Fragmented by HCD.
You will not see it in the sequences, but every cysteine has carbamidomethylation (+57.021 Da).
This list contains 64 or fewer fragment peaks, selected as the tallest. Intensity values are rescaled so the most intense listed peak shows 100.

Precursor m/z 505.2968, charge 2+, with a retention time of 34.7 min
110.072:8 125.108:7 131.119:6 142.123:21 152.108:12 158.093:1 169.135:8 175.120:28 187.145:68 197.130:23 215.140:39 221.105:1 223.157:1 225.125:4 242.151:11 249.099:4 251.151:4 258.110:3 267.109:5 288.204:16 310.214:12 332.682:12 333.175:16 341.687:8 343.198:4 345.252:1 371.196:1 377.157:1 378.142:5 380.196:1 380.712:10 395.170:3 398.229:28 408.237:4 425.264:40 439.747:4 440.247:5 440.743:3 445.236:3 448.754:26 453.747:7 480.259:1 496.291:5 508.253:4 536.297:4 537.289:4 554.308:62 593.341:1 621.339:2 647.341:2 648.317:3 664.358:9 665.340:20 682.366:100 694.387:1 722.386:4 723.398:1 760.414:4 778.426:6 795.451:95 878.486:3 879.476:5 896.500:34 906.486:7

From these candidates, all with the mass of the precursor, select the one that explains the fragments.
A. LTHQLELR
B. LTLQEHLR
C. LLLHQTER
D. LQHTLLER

LTLQEHLR, labeled B.

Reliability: confident
Labelled peaks:
ion	m/z
y1 +R	175.120
y2 +L	288.204
y3 +H	425.264
y4 +E	554.308
y5 +Q	682.366
y5²⁺	341.687
y6 +L	795.451
y6²⁺	398.229
y7 +T	896.500
y7²⁺	448.754
b2 +LT	215.140
b6	722.386
y1-NH3	158.093
y3-NH3	408.237
y4-H2O	536.297
y5-H2O	664.358
y5-NH3	665.340
y5-H2O²⁺	332.682
y5-NH3²⁺	333.175
y6-NH3	778.426
y7-H2O	878.486
y7-NH3	879.476
y7-H2O²⁺	439.747
b2-H2O	197.130
b3-H2O	310.214
a2	187.145
a6	694.387
parent-H2O²⁺	496.291
int(HL-CO)	223.157
int(LQ)	242.151
int(EH-H2O)	249.099
int(HL)	251.151
int(QE)	258.110
int(EH)	267.109
int(TLQ)	343.198
int(LQE)	371.196
int(QEH-H2O)	377.157
int(EHL)	380.196
int(QEH)	395.170
int(LQEH)	508.253
imm H	110.072